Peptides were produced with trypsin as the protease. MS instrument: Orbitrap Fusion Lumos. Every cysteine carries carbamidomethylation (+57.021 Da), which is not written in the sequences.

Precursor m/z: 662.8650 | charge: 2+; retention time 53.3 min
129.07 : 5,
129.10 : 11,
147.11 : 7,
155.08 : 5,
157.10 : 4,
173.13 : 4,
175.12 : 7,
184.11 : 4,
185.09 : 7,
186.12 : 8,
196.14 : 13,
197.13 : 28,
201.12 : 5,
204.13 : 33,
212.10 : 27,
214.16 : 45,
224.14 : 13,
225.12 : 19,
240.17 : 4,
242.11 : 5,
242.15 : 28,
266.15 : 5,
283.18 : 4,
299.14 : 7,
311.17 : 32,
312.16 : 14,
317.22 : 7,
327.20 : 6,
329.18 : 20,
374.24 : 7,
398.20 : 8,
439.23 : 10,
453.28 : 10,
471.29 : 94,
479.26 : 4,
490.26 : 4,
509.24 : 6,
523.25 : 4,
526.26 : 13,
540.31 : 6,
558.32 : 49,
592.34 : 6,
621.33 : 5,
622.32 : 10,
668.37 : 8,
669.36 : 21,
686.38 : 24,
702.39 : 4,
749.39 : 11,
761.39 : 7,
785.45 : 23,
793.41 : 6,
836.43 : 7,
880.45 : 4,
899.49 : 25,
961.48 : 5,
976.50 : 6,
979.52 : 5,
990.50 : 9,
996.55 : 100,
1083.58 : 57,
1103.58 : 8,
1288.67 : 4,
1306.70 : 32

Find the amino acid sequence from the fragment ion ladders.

The uncharged mass of the precursor at m/z 662.8650 (2+) is 1323.715 Da.

Reading from the C-terminal end, the y series starts at water plus a proton (19.018):
y1 147.11: +128.09 = K
y2 204.13: +57.02 = G
y3 317.22: +113.09 = L/I
y4 374.24: +57.02 = G
y5 471.29: +97.05 = P
y6 558.32: +87.03 = S
y7 686.38: +128.06 = Q
y8 785.45: +99.07 = V
y9 899.49: +114.04 = N
y10 996.55: +97.06 = P
y11 1083.58: +87.03 = S
Mass difference, last y ion to MH+: 241.14 = possibly L/I + Q

b ions read from the N-terminal end; the starting point is a proton (1.007):
b2 242.15: +241.14 = possibly L/I + Q
b3 329.18: +87.03 = S

So far the sequence reads {241.14}SPNVQSPGLGK, with masses in place of the unread parts. L is written for L/I.

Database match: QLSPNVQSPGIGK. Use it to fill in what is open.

QL accounts for the 241.14 gap (calc. 241.143).
Calculated mass 1323.715 Da; observed 1323.715 Da.

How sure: very strong
Fragment assignments: {"147.11": "y1 +K", "204.13": "y2 +G", "317.22": "y3 +I", "374.24": "y4 +G", "471.29": "y5 +P", "558.32": "y6 +S", "686.38": "y7 +Q", "785.45": "y8 +V", "899.49": "y9 +N", "996.55": "y10 +P", "1083.58": "y11 +S", "242.15": "b2 +QL", "329.18": "b3 +S", "129.10": "y1-H2O", "186.12": "y2-H2O", "540.31": "y6-H2O", "668.37": "y7-H2O", "669.36": "y7-NH3", "979.52": "y10-NH3", "490.26": "y10-NH3²⁺", "224.14": "b2-H2O", "225.12": "b2-NH3", "311.17": "b3-H2O", "312.16": "b3-NH3", "523.25": "b5-NH3", "621.33": "b6-H2O", "622.32": "b6-NH3", "836.43": "b8-H2O", "990.50": "b10-H2O", "1103.58": "b11-H2O", "214.16": "a2", "155.08": "internal PG", "157.10": "internal SP-CO", "173.13": "internal LS-CO", "184.11": "internal PN-CO", "185.09": "internal SP", "201.12": "internal LS", "212.10": "internal PN", "242.11": "internal SPG", "299.14": "internal SPN", "398.20": "internal SPNV", "439.23": "internal PNVQ", "526.26": "internal PNVQS"}